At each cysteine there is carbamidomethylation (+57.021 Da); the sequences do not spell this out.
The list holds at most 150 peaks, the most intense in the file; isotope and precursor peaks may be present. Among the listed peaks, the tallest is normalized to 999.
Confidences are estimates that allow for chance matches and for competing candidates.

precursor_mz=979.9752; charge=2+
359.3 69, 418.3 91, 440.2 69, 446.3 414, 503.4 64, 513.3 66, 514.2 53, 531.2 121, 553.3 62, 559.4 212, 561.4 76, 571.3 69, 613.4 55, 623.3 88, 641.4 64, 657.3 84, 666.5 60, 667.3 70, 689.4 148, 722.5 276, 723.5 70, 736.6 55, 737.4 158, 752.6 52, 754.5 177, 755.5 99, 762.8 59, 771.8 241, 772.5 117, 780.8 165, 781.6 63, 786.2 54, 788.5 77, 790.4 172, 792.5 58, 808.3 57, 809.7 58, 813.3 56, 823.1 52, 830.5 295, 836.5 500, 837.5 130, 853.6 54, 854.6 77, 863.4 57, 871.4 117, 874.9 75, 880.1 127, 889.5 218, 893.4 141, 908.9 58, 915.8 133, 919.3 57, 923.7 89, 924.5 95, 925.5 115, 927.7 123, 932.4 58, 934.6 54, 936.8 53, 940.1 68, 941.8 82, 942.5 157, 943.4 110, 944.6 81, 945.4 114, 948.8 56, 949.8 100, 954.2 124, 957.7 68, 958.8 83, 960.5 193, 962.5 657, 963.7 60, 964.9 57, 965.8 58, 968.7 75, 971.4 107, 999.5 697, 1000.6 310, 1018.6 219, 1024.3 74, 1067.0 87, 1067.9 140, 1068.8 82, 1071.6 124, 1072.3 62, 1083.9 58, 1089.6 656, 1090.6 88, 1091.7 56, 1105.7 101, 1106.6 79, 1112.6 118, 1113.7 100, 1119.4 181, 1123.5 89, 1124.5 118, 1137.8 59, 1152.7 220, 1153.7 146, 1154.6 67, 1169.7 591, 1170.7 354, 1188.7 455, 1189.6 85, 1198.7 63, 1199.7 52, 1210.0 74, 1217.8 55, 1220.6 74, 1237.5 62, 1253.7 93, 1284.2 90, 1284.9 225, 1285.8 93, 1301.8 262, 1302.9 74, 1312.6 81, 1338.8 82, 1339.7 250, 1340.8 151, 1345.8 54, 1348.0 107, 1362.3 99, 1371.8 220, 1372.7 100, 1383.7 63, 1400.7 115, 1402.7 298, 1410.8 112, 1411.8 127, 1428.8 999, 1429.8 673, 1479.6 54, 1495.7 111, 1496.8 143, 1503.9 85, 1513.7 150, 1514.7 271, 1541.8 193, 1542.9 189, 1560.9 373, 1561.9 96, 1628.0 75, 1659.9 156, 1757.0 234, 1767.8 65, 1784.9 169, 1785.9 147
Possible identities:
* SSNEIGSDGLYNYISAIR, probability 99%
Modified residues: none; Elemental formula: C84H131N23O31; Monoisotopic mass: 1957.9381 Da; Explained intensity: 39%; Bonds covered: 11 of 17; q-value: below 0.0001; Protein match: asparaginase (ansA, A0A0H3KCT5); Residues: 115-132; Taxon: Staphylococcus aureus; Precursor neutral mass: 1957.936 Da
Peak assignments:
- y3, 359.3
- b4, 418.3
- y4, 446.3
- a5, 503.4
- b5-H2O, 513.3
- b5, 531.2
- y5, 559.4
- b6-NH3, 571.3
- b7-H2O, 657.3
- y6, 722.5
- y6 isotope, 723.5
- b8, 790.4
- y7, 836.5
- y7 isotope, 837.5
- a10, 932.4
- b10-H2O, 942.5
- b10, 960.5
- y8, 999.5
- y8 isotope, 1000.6
- y9, 1112.6
- y9 isotope, 1113.7
- b11, 1123.5
- y10, 1169.7
- y10 isotope, 1170.7
- b12-NH3, 1220.6
- b12, 1237.5
- y12, 1371.8
- y12 isotope, 1372.7
- b13-NH3, 1383.7
- b13, 1400.7
- y13-H2O, 1410.8
- y13, 1428.8
- y13 isotope, 1429.8
- b14-H2O, 1495.7
- b14-NH3, 1496.8
- b14, 1513.7
- y14, 1541.8
- y14 isotope, 1542.9
- b17 or y16, 1784.9

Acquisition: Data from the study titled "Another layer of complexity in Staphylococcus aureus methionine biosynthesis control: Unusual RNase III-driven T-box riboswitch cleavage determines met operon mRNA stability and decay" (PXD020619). Sampled organism(s): Staphylococcus aureus subsp. aureus str. Newman. Recorded for this sample: strain: Newman; material: cells; medium: chemically defined medium without methionine; treatment: methionine addition after methionine deprivation; dose: 10 mM methionine; time: 240 min after methionine addition; method: Orbitrap Elite, label-free. The enzyme used for digestion was trypsin. The technique used to fragment the peptides was CID. The fragment scans are low resolution (about ±0.5 m/z).